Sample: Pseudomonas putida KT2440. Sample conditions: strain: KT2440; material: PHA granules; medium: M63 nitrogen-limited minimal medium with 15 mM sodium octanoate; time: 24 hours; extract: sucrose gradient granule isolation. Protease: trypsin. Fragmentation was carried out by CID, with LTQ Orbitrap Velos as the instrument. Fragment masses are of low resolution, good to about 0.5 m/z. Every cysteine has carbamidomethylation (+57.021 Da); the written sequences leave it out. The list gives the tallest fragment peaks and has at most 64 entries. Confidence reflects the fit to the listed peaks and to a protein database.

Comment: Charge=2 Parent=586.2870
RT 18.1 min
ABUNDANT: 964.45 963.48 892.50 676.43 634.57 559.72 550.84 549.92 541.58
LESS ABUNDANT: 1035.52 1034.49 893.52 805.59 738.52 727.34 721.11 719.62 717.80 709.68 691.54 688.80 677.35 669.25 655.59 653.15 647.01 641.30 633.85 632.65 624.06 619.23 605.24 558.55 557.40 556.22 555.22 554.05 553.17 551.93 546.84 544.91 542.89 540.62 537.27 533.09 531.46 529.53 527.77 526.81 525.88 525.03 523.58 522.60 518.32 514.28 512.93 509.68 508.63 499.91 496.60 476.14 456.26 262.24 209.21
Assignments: 605.24 -> y5, 676.43 -> y6, 805.59 -> y7, 892.50 -> y8, 963.48 -> y9, 1034.49 -> y10, 209.21 -> b2, 262.24 -> b3-H2O, 677.35 -> y6 isotope, 893.52 -> y8 isotope, 964.45 -> y9 isotope, 1035.52 -> y10 isotope
Match: HAASEAETTVR
Reliability: 0.99
Calculated monoisotopic mass: 1170.5629 Da; Error: -3.0 ppm; Intensity explained: 29%; Bonds covered: 6 of 10; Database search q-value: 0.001; Protein: Chemotaxis protein CheA (cheA, Q88EW4); Position in protein: 354-364; Measured neutral mass: 1170.559 Da; Order taken from the database: E7-R11